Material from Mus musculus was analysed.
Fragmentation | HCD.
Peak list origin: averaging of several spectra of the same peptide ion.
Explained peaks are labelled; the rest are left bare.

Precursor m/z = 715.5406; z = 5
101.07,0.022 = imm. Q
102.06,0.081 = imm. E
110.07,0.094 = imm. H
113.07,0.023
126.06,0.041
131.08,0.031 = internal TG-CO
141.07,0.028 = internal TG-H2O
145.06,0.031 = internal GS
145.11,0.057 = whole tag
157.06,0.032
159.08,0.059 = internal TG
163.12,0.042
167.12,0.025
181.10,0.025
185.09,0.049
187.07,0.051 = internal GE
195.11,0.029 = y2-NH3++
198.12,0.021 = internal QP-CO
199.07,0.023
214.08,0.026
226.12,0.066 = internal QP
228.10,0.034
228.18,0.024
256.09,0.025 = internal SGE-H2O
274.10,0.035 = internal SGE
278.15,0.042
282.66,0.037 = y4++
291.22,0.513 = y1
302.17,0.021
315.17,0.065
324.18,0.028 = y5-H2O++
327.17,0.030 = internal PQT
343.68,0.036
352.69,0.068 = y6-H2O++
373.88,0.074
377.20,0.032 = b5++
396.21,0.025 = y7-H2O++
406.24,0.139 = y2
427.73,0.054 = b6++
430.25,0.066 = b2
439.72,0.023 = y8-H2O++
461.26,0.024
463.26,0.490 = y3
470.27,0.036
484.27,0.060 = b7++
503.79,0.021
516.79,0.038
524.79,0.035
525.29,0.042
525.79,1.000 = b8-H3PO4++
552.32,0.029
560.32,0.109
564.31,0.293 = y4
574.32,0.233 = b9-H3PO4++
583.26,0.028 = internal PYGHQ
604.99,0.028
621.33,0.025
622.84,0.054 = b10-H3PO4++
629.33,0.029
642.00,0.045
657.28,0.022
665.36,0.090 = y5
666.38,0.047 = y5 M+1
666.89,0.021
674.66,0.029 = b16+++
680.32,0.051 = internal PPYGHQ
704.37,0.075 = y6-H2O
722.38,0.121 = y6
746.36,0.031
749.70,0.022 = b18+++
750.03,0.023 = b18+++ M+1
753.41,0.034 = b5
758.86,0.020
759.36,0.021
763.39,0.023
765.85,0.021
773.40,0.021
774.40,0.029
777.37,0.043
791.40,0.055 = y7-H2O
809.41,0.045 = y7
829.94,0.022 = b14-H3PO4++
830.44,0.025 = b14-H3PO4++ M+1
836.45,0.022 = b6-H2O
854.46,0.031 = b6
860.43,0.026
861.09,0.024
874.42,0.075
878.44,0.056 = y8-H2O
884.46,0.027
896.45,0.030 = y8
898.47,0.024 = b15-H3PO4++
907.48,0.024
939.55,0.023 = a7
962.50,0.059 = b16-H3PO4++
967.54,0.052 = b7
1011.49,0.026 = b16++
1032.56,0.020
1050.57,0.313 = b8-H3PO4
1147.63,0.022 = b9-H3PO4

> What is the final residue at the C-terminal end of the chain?
It is lysine (K).

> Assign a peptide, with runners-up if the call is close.
(+144.10)-ERPPETLT(+79.97)PPPPYGHQPQTGSGESSGTTGDK(+144.10)
Confidence: 0.99

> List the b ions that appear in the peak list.
b2, b5, b6, b7, b16 and b18.